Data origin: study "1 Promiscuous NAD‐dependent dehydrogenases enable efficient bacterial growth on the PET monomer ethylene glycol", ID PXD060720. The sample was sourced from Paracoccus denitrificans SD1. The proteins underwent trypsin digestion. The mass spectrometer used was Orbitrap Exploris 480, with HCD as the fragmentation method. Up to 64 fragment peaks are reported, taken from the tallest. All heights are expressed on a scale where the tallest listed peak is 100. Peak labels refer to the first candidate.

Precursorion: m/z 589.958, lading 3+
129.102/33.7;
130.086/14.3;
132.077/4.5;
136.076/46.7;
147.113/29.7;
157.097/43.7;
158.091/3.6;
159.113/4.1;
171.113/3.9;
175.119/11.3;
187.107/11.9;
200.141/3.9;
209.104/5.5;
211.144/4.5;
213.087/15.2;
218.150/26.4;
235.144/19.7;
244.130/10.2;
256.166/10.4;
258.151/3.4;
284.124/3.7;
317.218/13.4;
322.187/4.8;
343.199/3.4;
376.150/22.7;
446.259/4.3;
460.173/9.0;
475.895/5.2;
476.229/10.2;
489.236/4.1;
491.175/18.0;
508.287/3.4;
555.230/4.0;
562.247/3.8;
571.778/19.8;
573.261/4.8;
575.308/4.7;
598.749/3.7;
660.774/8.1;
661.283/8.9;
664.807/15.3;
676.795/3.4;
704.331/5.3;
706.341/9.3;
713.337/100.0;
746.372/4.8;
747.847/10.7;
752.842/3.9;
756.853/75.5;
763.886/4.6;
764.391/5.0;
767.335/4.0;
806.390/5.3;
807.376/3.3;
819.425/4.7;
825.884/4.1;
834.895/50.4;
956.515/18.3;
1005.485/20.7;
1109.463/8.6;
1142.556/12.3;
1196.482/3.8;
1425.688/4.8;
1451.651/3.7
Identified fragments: 147.11 is y1 +K, 218.15 is y2 +A, 317.22 is y3 +V, 159.11 is y3^2+, 446.26 is y4 +E, 575.31 is y5 +E, 706.34 is y6 +M, 819.43 is y7 +I, 1005.49 is y9 +GE, 1142.56 is y10 +H, 571.78 is y10^2+, 664.81 is y12^2+ +GE, 1425.69 is y13 +P, 713.34 is y13^2+, 756.85 is y14^2+ +S, 806.39 is y15^2+ +V, 834.90 is y16^2+ +G, 157.10 is b2 +VG, 256.17 is b3 +V, 343.20 is b4 +S, 1451.65 is b14, 130.09 is y1-NH3, 200.14 is y2-H2O, 704.33 is y13-H2O^2+, 747.85 is y14-H2O^2+, 825.88 is y16-H2O^2+, 129.10 is a2, 171.11 is internal-VA, 187.11 is internal-VS, 244.13 is internal-GVS, 284.12 is internal-PGE
Candidate: VGVSPGEHGEIMEEVAK
P(correct): 99%
Mods: none
Elemental formula: C75H122N20O27S
Calculated monoisotopic mass: 1766.8509 Da
Explained intensity: 66%
Bond coverage: 14 of 16
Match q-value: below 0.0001
From protein: Lipoprotein, YaeC family (Pden_4308, A1BA28)
Precursor neutral mass: 1766.852 Da
Order taken from the database: G6-E7, G9-E10